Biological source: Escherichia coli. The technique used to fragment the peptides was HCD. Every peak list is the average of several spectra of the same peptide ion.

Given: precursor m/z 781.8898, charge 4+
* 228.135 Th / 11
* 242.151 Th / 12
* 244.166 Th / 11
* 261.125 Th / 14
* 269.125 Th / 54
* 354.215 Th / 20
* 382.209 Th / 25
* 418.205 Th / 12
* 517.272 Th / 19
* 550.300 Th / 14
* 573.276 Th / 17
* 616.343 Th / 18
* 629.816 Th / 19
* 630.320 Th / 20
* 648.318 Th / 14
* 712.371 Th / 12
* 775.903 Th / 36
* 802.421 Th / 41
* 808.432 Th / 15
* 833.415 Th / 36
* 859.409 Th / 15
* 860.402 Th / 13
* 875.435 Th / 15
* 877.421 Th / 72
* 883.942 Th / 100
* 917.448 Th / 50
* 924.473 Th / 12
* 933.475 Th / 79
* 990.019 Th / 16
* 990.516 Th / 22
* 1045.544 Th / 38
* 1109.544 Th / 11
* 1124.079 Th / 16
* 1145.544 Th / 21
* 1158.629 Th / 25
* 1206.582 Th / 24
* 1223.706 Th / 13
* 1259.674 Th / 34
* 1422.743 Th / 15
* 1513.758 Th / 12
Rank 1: FGEKWTQPGN(deam)IVTN(deam)GAYTLKDWVVNER
How sure: 0.99
Other possibilities: -
Mods: deamidation on N10 and deamidation on N14
Protein match: Periplasmic oligopeptide-binding protein OppA (oppA, P23843)
Species: Escherichia coli
Fragment ions:
  418.205 y3
  517.272 y4
  616.343 y5
  648.318 b5
  775.903 y13(2+)
  802.421 y6
  833.415 y14(2+)
  859.409 b7-H2O
  860.402 b7-NH3
  875.435 y15-NH3(2+)
  877.421 b7
  883.942 y15(2+)
  917.448 y7
  924.473 y16-H2O(2+)
  990.019 y17(2+)
  990.516 y17(2+) isotope
  1045.544 y8
  1158.629 y9
  1259.674 y10
  1422.743 y11